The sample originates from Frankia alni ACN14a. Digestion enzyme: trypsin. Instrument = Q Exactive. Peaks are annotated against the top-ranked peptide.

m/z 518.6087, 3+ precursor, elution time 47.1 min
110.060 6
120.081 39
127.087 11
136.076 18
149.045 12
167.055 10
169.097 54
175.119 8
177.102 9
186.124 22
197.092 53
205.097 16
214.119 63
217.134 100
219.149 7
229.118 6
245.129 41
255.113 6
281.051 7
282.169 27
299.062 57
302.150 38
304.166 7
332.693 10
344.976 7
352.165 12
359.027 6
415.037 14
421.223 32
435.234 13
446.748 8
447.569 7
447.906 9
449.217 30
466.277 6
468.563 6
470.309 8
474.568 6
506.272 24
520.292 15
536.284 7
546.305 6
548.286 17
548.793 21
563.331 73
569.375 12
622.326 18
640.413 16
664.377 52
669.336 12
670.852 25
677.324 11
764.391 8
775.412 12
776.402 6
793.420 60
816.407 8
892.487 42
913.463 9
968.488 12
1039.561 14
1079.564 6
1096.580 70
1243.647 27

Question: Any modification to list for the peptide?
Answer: Nope.

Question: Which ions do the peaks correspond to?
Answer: [(466.277, "y3 +YRK"), (563.331, "y4 +P"), (282.169, "y4²⁺"), (664.377, "y5 +T"), (332.693, "y5²⁺"), (793.420, "y6 +E"), (892.487, "y7 +V"), (446.748, "y7²⁺"), (1039.561, "y8 +F"), (1096.580, "y9 +G"), (548.793, "y9²⁺"), (1243.647, "y10 +F"), (622.326, "y10²⁺"), (670.852, "y11²⁺ +P"), (447.569, "y11³⁺"), (214.119, "b2 +VN"), (546.305, "y4-NH3"), (775.412, "y6-H2O"), (197.092, "b2-NH3"), (186.124, "a2"), (177.102, "int FG-CO"), (205.097, "int FG"), (217.134, "int PF-CO"), (229.118, "int VE"), (245.129, "int PF"), (302.150, "int PFG"), (304.166, "int GFV"), (352.165, "int FGF"), (449.217, "int PFGF"), (548.286, "int PFGFV"), (120.081, "imm F"), (136.076, "imm Y"), (447.906, "y11³⁺ 13C")]

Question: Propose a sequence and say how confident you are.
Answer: VNPFGFVETPYRK (99%)